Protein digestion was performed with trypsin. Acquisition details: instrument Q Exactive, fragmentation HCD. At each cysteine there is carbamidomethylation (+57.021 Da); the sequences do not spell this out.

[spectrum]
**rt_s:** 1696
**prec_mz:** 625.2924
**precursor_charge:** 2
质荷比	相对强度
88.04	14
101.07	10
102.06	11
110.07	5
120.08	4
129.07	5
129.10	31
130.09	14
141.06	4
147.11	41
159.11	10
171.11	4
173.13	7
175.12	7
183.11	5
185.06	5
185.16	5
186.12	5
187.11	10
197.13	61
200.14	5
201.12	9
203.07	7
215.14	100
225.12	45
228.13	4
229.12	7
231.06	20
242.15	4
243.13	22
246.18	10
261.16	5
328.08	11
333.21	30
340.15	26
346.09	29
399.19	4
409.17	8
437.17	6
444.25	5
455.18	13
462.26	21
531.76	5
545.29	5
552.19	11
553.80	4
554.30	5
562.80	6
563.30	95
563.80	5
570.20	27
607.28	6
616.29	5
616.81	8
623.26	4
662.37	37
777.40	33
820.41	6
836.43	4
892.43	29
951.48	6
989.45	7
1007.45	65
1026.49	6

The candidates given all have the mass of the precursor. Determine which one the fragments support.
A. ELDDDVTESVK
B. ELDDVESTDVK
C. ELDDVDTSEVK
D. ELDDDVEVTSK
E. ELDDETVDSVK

Candidate A. Matched b and y ions stand at 10 for A, 7 for B, 8 for C, 7 for D and 7 for E.

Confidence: near certain
Assignments:
mz,ion
147.11,y1
246.18,y2
333.21,y3
462.26,y4
563.30,y5
662.37,y6
777.40,y7
892.43,y8
1007.45,y9
243.13,b2
129.10,y1-18
130.09,y1-17
444.25,y4-18
545.29,y5-18
989.45,y9-18
225.12,b2-18
340.15,b3-18
455.18,b4-18
570.20,b5-18
102.06,a1
215.14,a2
616.29,parent-18^2
159.11,int SV-28
173.13,int VT-28
183.11,int VT-18
187.11,int SV
201.12,int VT
203.07,int DD-28
229.12,int LD
231.06,int DD
346.09,int DDD
88.04,Imm-D